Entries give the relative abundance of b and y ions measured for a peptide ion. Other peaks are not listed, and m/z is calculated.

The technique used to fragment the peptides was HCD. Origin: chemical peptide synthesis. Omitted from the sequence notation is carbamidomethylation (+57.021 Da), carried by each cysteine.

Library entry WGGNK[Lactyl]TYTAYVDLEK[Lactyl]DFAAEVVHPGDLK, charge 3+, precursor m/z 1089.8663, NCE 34
147.113 : 543 = y1
260.197 : 244 = y2
529.298 : 999 = y5
666.357 : 251 = y6
864.494 : 110 = y8
993.536 : 243 = y9
1051.484 : 135 = b9
1064.573 : 341 = y10
1135.611 : 172 = y11
1202.553 : 114 = b20^2
1282.679 : 236 = y12
1397.706 : 196 = y13
1428.643 : 117 = b12
1726.865 : 98 = y15

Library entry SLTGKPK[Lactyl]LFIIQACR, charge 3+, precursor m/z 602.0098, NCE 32
175.119 : 999 = y1
201.123 : 769 = b2
203.597 : 72 = y3^2
267.626 : 20 = y4^2
302.171 : 382 = b3
510.787 : 30 = y8^2
584.340 : 561 = b6
647.329 : 294 = y5
751.929 : 169 = y12^2
760.413 : 165 = y6
784.456 : 142 = b7
815.455 : 24 = b14^2
897.540 : 427 = b8
1020.566 : 51 = y8
1044.609 : 399 = b9

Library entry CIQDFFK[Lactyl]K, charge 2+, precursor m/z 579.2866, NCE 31
147.113 : 367 = y1
347.229 : 748 = y2
402.181 : 64 = b3
442.729 : 207 = y6^2
494.297 : 270 = y3
499.271 : 55 = y7^2
517.208 : 13 = b4
641.366 : 465 = y4
756.393 : 472 = y5
884.451 : 999 = y6
997.535 : 262 = y7

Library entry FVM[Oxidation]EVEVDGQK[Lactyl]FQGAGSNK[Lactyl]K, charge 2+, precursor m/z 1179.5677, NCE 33
147.113 : 142 = y1
247.144 : 298 = b2
347.229 : 470 = y2
394.180 : 547 = b3
523.222 : 726 = b4
548.304 : 291 = y4
605.325 : 595 = y5
676.362 : 343 = y6
733.384 : 999 = y7
751.333 : 282 = b6
861.442 : 206 = y8
1008.511 : 671 = y9
1208.627 : 198 = y10
1393.707 : 281 = y12
1508.734 : 247 = y13

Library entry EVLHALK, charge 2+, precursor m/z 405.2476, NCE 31
147.113 : 999 = y1
234.650 : 196 = y4^2
240.134 : 3 = b4^2
260.197 : 123 = y2
291.192 : 229 = y5^2
331.234 : 394 = y3
332.195 : 8 = b6^2
340.726 : 44 = y6^2
468.293 : 426 = y4
479.261 : 42 = b4
550.298 : 118 = b5
581.377 : 509 = y5
663.382 : 58 = b6
680.445 : 41 = y6

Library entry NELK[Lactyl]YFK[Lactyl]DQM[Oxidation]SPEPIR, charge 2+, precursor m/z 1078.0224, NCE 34
175.119 : 896 = y1
244.093 : 176 = b2
288.203 : 449 = y2
514.298 : 999 = y4

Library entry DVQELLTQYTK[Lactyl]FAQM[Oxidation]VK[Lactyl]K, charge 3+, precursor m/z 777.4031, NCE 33
147.113 : 570 = y1
215.103 : 454 = b2
343.161 : 422 = b3
347.229 : 793 = y2
446.297 : 228 = y3
472.204 : 718 = b4
570.310 : 58 = y8^2
585.288 : 417 = b5
593.333 : 347 = y4
620.834 : 113 = y9^2
696.356 : 61 = b11^2
698.372 : 191 = b6
721.391 : 407 = y5
792.428 : 942 = y6
799.420 : 75 = b7
939.497 : 880 = y7
1090.542 : 115 = b9
1139.613 : 391 = y8
1240.661 : 999 = y9
1403.724 : 175 = y10

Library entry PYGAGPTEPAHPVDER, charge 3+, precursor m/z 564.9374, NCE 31
175.119 : 999 = y1
261.123 : 178 = b2
304.162 : 713 = y2
308.158 : 130 = y5^2
318.145 : 302 = b3
376.688 : 38 = y6^2
389.182 : 139 = b4
412.206 : 35 = y7^2
419.188 : 64 = y3
460.733 : 220 = y8^2
525.254 : 7 = y9^2
539.751 : 55 = b11^2
615.310 : 961 = y5
624.304 : 265 = y11^2
637.812 : 40 = b13^2
644.304 : 189 = b7
652.815 : 262 = y12^2
688.334 : 55 = y13^2
716.844 : 230 = y14^2
752.369 : 158 = y6
773.346 : 200 = b8
798.376 : 57 = y15^2
823.406 : 18 = y7
920.458 : 736 = y8
1049.501 : 44 = y9
1078.495 : 10 = b11

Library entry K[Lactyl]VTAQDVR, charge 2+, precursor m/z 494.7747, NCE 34
175.119 : 80 = y1
259.140 : 1 = y4^2
274.187 : 471 = y2
294.659 : 1 = y5^2
300.192 : 93 = b2
345.182 : 11 = y6^2
389.214 : 29 = y3
401.239 : 86 = b3
472.277 : 7 = b4
517.273 : 58 = y4
588.310 : 135 = y5
600.335 : 2 = b5
689.358 : 999 = y6
715.362 : 6 = b6
788.426 : 199 = y7

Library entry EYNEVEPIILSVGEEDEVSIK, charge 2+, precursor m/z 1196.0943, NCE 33
147.113 : 163 = y1
293.113 : 174 = b2
347.229 : 268 = y3
407.156 : 402 = b3
446.297 : 257 = y4
536.199 : 546 = b4
575.340 : 205 = y5
635.267 : 226 = b5
690.367 : 137 = y6
764.310 : 193 = b6
1005.474 : 649 = y9
1104.542 : 191 = y10
1191.574 : 698 = y11
1304.658 : 584 = y12
1417.742 : 293 = y13
1627.879 : 999 = y15
1756.922 : 237 = y16

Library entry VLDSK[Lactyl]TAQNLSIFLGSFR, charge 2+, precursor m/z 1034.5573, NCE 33
175.119 : 205 = y1
213.160 : 199 = b2
322.187 : 96 = y2
328.187 : 166 = b3
409.219 : 94 = y3
415.219 : 71 = b4
466.241 : 659 = y4
579.325 : 334 = y5
615.322 : 86 = b11^2
615.335 : 86 = b5
716.383 : 46 = b6
726.393 : 802 = y6
727.394 : 246 = y13^2
787.420 : 53 = b7
839.477 : 275 = y7
915.478 : 54 = b8
926.509 : 764 = y8
1029.521 : 55 = b9
1039.594 : 403 = y9
1142.605 : 44 = b10
1153.636 : 683 = y10
1281.695 : 639 = y11
1352.732 : 834 = y12
1453.780 : 999 = y13
1653.896 : 131 = y14
1740.928 : 44 = y15
1855.955 : 70 = y16

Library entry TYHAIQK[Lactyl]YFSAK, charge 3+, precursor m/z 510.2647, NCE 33
147.113 : 870 = y1
218.150 : 325 = y2
305.182 : 804 = y3
308.160 : 51 = y5^2
402.177 : 609 = b3
452.250 : 999 = y4
473.214 : 885 = b4
586.298 : 470 = b5
615.314 : 883 = y5
714.357 : 479 = b6
714.370 : 479 = y11^2
815.430 : 396 = y6
914.473 : 150 = b7